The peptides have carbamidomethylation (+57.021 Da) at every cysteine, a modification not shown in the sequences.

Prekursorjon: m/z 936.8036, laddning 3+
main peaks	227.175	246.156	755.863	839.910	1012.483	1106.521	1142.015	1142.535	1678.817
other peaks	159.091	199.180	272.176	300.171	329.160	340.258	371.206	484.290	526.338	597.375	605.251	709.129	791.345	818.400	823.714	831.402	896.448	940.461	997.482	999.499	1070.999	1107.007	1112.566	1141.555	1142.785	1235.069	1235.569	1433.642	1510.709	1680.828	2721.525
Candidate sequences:
* LIIWAAM[Oxidation]DSIPAPSSVQGHNLTEDAR, 90%
Modifications: oxidation on M7; Monoisotopic mass: 2807.3912 Da; Precursor error: -0.8 ppm; Source protein: RNA polymerase II elongation factor ELL3 (ELL3, Q9HB65); Position in protein: 110-135; Order not shown by the fragments: D8-S9, P11-A12, P13-Q17, G18-H19, N20-D24, A25-R26
Interpreted peaks: imm. W at 159.09 | a2 at 199.18 | b2 at 227.18 | y2 at 246.16 | int IW-CO at 272.18 | int IW at 300.17 | int WAA at 329.16 | b3 at 340.26 | int IWA at 371.21 | int IIWA at 484.29 | b4 at 526.34 | b5 at 597.38 | y14 2+ at 755.86 | y7 at 818.40 | y23 3+ at 823.71 | y16-NH3 2+ at 831.40 | y16 2+ at 839.91 | y17 2+ at 896.45 | y19 2+ at 997.48 | b9-H2O at 999.50 | y9 at 1012.48 | y20 2+ at 1071.00 | y21 2+ at 1106.52 | b10-H2O at 1112.57 | y23 2+ at 1235.07 | y23 2+ M+1 at 1235.57 | y14 at 1510.71 | y16 at 1678.82

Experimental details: The analysed material came from Homo sapiens. Digest: trypsin. Fragment ions were generated by HCD.